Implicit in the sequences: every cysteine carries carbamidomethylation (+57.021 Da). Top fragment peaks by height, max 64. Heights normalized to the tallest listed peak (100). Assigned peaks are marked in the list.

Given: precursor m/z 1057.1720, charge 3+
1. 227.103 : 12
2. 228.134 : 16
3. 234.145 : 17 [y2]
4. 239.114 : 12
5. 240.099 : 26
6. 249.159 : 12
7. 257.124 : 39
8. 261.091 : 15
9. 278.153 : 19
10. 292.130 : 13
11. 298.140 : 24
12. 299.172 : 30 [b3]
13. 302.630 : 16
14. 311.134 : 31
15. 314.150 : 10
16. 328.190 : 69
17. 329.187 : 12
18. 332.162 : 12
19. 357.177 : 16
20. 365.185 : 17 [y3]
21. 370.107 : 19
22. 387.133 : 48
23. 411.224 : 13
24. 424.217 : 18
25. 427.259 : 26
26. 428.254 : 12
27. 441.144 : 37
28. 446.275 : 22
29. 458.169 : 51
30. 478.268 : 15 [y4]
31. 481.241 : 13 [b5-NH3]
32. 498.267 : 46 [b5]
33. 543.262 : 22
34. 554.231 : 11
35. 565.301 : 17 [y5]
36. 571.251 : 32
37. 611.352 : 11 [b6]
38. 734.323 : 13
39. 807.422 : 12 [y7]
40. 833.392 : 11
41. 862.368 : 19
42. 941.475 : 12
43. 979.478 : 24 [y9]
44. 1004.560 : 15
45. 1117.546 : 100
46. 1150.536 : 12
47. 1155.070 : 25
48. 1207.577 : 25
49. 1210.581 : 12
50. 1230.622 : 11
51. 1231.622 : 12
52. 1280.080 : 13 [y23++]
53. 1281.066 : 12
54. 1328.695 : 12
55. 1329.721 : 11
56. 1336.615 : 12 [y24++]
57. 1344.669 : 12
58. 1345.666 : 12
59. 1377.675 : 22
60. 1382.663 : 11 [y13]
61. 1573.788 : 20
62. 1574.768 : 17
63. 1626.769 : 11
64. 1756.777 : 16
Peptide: AVQQAIMESVQEVMNETSSKGDELSLMSK (confidence 90%)
Mods: none
Molecular formula: C130H221N35O50S3
Share of listed intensity explained: 18%
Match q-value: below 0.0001
From protein: Protein hook 3 (EmuJ_001149400, A0A068YGK0)
Position in protein: 141-169
Species: Echinococcus multilocularis
Neutral mass: 3168.494 Da
Order not fixed by the main ion series: A1-Q3, Q4-A5, M7-E16, T17-K20, G21-D22, E23-L24, S28-K29
Probable second peptide in the scan: CPEALYQPSFLGMEAVGIHETTFNSIMK (3+, m/z 1057.51): 278.153 (y2), 387.133 (b3), 458.169 (b4), 571.251 (b5), 941.475 (y8), 1207.577 (y10), 1377.675 (y12)

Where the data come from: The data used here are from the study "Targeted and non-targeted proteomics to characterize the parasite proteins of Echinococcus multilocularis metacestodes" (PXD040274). Source species: Echinococcus multilocularis. Experimental condition: material: metacestode vesicle tissue; method: nanoLC C18, Q Exactive, data-dependent label-free. The sample was digested using trypsin. Frag. method: HCD.